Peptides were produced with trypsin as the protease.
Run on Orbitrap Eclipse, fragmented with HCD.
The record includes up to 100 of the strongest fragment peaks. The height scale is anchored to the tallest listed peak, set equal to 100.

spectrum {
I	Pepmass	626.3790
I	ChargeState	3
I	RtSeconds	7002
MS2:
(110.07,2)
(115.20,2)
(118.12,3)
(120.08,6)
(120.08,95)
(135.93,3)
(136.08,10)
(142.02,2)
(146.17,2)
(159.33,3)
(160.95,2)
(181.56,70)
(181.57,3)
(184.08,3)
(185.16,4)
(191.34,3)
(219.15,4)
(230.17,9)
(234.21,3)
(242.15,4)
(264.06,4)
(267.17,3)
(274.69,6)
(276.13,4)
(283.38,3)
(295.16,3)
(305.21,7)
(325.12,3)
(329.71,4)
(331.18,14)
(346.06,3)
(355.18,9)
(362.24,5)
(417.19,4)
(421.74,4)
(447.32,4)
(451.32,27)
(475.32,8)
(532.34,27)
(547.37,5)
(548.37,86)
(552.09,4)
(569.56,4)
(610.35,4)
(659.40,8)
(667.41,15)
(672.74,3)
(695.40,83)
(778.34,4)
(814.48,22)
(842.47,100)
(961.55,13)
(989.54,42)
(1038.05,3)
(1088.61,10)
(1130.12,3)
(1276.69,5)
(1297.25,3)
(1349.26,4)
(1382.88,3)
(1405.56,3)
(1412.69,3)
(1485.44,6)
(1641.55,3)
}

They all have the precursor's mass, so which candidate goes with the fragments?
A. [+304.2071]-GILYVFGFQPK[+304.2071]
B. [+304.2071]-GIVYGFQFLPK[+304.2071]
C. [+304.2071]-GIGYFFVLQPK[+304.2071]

C, [+304.2071]-GIGYFFVLQPK[+304.2071].

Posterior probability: 0.99
Ions assigned: 120.08 immonium F | 136.08 immonium Y | 242.15 internal-LQ | 274.69 y2(2+) | 305.21 intact tag | 362.24 b1 | 447.32 a2 | 451.32 y1 | 475.32 b2 | 532.34 b3 | 548.37 y2 | 659.40 y3-NH3 | 667.41 a4 | 695.40 b4 | 814.48 a5 | 842.47 b5 | 961.55 a6 | 989.54 b6 | 1088.61 b7